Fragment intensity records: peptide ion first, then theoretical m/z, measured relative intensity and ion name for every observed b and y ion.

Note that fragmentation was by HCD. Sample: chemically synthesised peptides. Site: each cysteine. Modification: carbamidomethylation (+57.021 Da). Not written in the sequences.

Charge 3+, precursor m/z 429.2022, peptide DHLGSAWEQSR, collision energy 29
  [175.119, 14] "y1"
  [253.093, 40] "b2"
  [262.151, 20] "y2"
  [366.177, 22] "b3"
  [390.210, 64] "y3"
  [423.199, 11] "b4"
  [510.231, 14] "b5"
  [519.252, 100] "y4"
  [581.268, 40] "b6"
  [705.331, 15] "y5"
  [767.347, 13] "b7"

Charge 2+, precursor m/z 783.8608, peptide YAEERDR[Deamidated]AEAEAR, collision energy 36
  [175.119, 35] "y1"
  [235.108, 17] "b2"
  [246.156, 100] "y2"
  [364.150, 6] "b3"
  [375.199, 4] "y3"
  [446.236, 31] "y4"
  [493.193, 2] "b4"
  [537.768, 7] "y9²⁺"
  [575.278, 14] "y5"
  [602.289, 13] "y10²⁺"
  [646.315, 29] "y6"
  [649.294, 8] "b5"
  [764.321, 28] "b6"
  [803.401, 5] "y7"
  [918.428, 4] "y8"
  [921.406, 2] "b7"
  [992.443, 2] "b8"
  [1121.486, 6] "b9"
  [1321.566, 12] "b11"

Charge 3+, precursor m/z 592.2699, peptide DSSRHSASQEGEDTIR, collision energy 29
  [175.119, 11] "y1"
  [288.203, 4] "y2"
  [292.133, 10] "b5²⁺"
  [335.649, 25] "b6²⁺"
  [371.167, 41] "b7²⁺"
  [389.251, 22] "y3"
  [414.683, 30] "b8²⁺"
  [446.199, 4] "b4"
  [478.713, 39] "b9²⁺"
  [504.278, 21] "y4"
  [543.234, 74] "b10²⁺"
  [571.745, 12] "b11²⁺"
  [583.258, 16] "b5"
  [633.320, 12] "y5"
  [636.266, 5] "b12²⁺"
  [670.290, 8] "b6"
  [690.342, 100] "y6"
  [693.779, 7] "b13²⁺"
  [741.327, 18] "b7"
  [744.303, 4] "b14²⁺"
  [786.872, 14] "y14²⁺"
  [819.384, 69] "y7"
  [828.359, 17] "b8"
  [947.443, 14] "y8"
  [956.418, 4] "b9"
  [1034.475, 26] "y9"
  [1105.512, 8] "y10"

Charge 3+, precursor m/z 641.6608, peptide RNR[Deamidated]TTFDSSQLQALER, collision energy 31
  [175.119, 74] "y1"
  [304.162, 13] "y2"
  [365.216, 9] "y6²⁺"
  [417.246, 25] "y3"
  [428.236, 4] "b3"
  [446.717, 83] "b7²⁺"
  [488.283, 88] "y4"
  [490.233, 7] "b8²⁺"
  [533.749, 5] "b9²⁺"
  [616.341, 92] "y5"
  [630.332, 21] "b5"
  [654.321, 15] "b11²⁺"
  [718.350, 44] "b12²⁺"
  [729.425, 100] "y6"
  [753.868, 20] "b13²⁺"
  [777.400, 15] "b6"
  [810.410, 18] "b14²⁺"
  [826.916, 13] "y14²⁺"
  [857.484, 27] "y7"
  [874.932, 60] "b15²⁺"
  [883.937, 17] "y15²⁺"
  [892.427, 30] "b7"
  [979.459, 6] "b8"
  [1066.491, 12] "b9"
  [1194.550, 14] "b10"

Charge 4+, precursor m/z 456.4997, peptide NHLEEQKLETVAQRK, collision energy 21
  [147.113, 3] "y1"
  [251.658, 23] "y4²⁺"
  [252.109, 35] "b2"
  [301.193, 7] "y5²⁺"
  [351.716, 10] "y6²⁺"
  [358.221, 7] "y9³⁺"
  [365.193, 7] "b3"
  [400.907, 54] "y10³⁺"
  [408.207, 7] "b10³⁺"
  [416.238, 3] "y7²⁺"
  [431.272, 20] "y3"
  [440.220, 3] "b7²⁺"
  [441.230, 2] "b11³⁺"
  [443.921, 15] "y11³⁺"
  [472.780, 38] "y8²⁺"
  [486.935, 7] "y12³⁺"
  [494.236, 17] "b4"
  [502.310, 63] "y4"
  [524.630, 100] "y13³⁺"
  [536.827, 17] "y9²⁺"
  [559.629, 12] "b14³⁺"
  [561.283, 19] "b9²⁺"
  [570.316, 16] "y14³⁺"
  [601.378, 7] "y5"
  [611.807, 58] "b10²⁺"
  [623.278, 31] "b5"
  [661.341, 12] "b11²⁺"
  [751.337, 11] "b6"

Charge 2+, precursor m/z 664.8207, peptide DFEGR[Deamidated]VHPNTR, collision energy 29
  [175.119, 5] "y1"
  [263.103, 20] "b2"
  [276.167, 2] "y2"
  [362.198, 6] "y6²⁺"
  [390.210, 2] "y3"
  [392.145, 13] "b3"
  [449.167, 6] "b4"
  [469.252, 15] "y8²⁺"
  [487.262, 100] "y4"
  [533.773, 11] "y9²⁺"
  [606.252, 3] "b5"
  [607.307, 10] "y10²⁺"
  [624.321, 66] "y5"
  [723.390, 47] "y6"
  [842.379, 16] "b7"
  [937.496, 9] "y8"
  [1066.539, 5] "y9"

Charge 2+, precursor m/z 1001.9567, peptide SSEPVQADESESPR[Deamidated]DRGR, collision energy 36
  [175.071, 10] "b2"
  [175.119, 15] "y1"
  [232.140, 39] "y2"
  [304.114, 12] "b3"
  [388.242, 100] "y3"
  [401.167, 18] "b4"
  [500.235, 14] "b5"
  [503.268, 32] "y4"
  [530.760, 8] "y9²⁺"
  [595.281, 53] "y10²⁺"
  [628.294, 7] "b6"
  [688.313, 3] "y12²⁺"
  [699.331, 11] "b7"
  [801.877, 3] "y14²⁺"
  [814.358, 12] "b8"
  [844.438, 4] "y7"
  [850.403, 44] "y15²⁺"
  [943.400, 3] "b9"
  [1159.475, 4] "b11"
  [1189.556, 3] "y10"
  [1246.507, 3] "b12"

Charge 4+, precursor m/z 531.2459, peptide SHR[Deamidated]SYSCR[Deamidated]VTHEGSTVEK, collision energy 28
  [147.113, 19] "y1"
  [225.098, 32] "b2"
  [276.155, 12] "y2"
  [360.159, 16] "b6²⁺"
  [382.183, 12] "b3"
  [443.717, 29] "y8²⁺"
  [468.558, 5] "y12³⁺"
  [469.215, 46] "b4"
  [494.241, 54] "y9²⁺"
  [497.568, 10] "y13³⁺"
  [543.775, 100] "y10²⁺"
  [620.325, 28] "y6"
  [622.318, 36] "y11²⁺"
  [632.279, 16] "b5"
  [702.333, 56] "y12²⁺"
  [719.311, 13] "b6"
  [745.849, 47] "y13²⁺"
  [749.368, 27] "y7"
  [886.427, 16] "y8"
  [987.474, 13] "y9"
  [1086.543, 6] "y10"

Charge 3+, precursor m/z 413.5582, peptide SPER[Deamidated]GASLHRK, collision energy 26
  [147.113, 7] "y1"
  [185.092, 35] "b2"
  [220.640, 15] "y3²⁺"
  [277.182, 4] "y4²⁺"
  [314.135, 13] "b3"
  [320.698, 15] "y5²⁺"
  [384.727, 100] "y7²⁺"
  [440.273, 48] "y3"
  [463.270, 30] "y8²⁺"
  [527.791, 52] "y9²⁺"
  [553.357, 7] "y4"
  [576.318, 37] "y10²⁺"
  [640.389, 17] "y5"
  [768.448, 26] "y7"

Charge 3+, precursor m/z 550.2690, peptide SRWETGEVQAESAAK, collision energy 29
  [147.113, 3] "y1"
  [218.150, 4] "y2"
  [244.140, 2] "b2"
  [289.187, 3] "y3"
  [352.682, 6] "y7²⁺"
  [359.169, 3] "b6²⁺"
  [376.219, 11] "y4"
  [402.217, 9] "y8²⁺"
  [423.691, 13] "b7²⁺"
  [473.225, 7] "b8²⁺"
  [505.262, 16] "y5"
  [537.254, 2] "b9²⁺"
  [559.262, 11] "b4"
  [572.773, 3] "b10²⁺"
  [576.299, 58] "y6"
  [660.310, 11] "b5"
  [704.357, 50] "y7"
  [717.331, 15] "b6"
  [803.426, 13] "y8"
  [846.374, 100] "b7"
  [945.442, 22] "b8"
  [989.490, 1] "y10"
  [1073.501, 3] "b9"

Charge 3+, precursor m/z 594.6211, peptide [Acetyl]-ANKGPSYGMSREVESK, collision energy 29
  [147.113, 4] "y1"
  [228.098, 1] "b2"
  [234.145, 25] "y2"
  [356.193, 2] "b3"
  [413.214, 5] "b4"
  [462.256, 1] "y4"
  [511.750, 2] "y9²⁺"
  [593.282, 2] "y10²⁺"
  [636.798, 1] "y11²⁺"
  [660.804, 3] "b12²⁺"
  [685.324, 34] "y12²⁺"
  [710.338, 2] "b13²⁺"
  [713.835, 100] "y13²⁺"
  [760.362, 6] "b7"
  [774.859, 25] "b14²⁺"
  [777.883, 13] "y14²⁺"
  [818.375, 5] "b15²⁺"
  [834.432, 2] "y7"
  [834.904, 4] "y15²⁺"
  [1022.494, 3] "y9"
  [1185.557, 1] "y10"

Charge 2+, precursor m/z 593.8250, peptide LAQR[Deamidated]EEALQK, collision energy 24
  [147.113, 26] "y1"
  [185.128, 29] "b2"
  [275.171, 23] "y2"
  [313.187, 28] "b3"
  [388.255, 14] "y3"
  [459.293, 23] "y4"
  [470.272, 10] "b4"
  [501.764, 100] "y8²⁺"
  [537.283, 31] "y9²⁺"
  [588.335, 26] "y5"
  [599.315, 5] "b5"
  [717.378, 61] "y6"
  [728.357, 5] "b6"
  [799.394, 6] "b7"
  [874.463, 31] "y7"
  [912.479, 5] "b8"
  [1002.521, 15] "y8"
  [1040.537, 9] "b9"
  [1073.559, 5] "y9"

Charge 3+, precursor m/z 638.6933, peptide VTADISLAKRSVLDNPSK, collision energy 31
  [147.113, 3] "y1"
  [201.123, 22] "b2"
  [234.145, 2] "y2"
  [331.198, 11] "y3"
  [387.187, 7] "b4"
  [445.241, 19] "y4"
  [560.267, 2] "y5"
  [572.328, 11] "y10²⁺"
  [607.846, 6] "y11²⁺"
  [664.388, 6] "y12²⁺"
  [673.352, 2] "y6"
  [707.904, 34] "y13²⁺"
  [735.420, 2] "b14²⁺"
  [764.446, 25] "y14²⁺"
  [792.441, 3] "b15²⁺"
  [821.960, 35] "y15²⁺"
  [857.478, 100] "y16²⁺"
  [859.452, 2] "y8"
  [908.002, 51] "y17²⁺"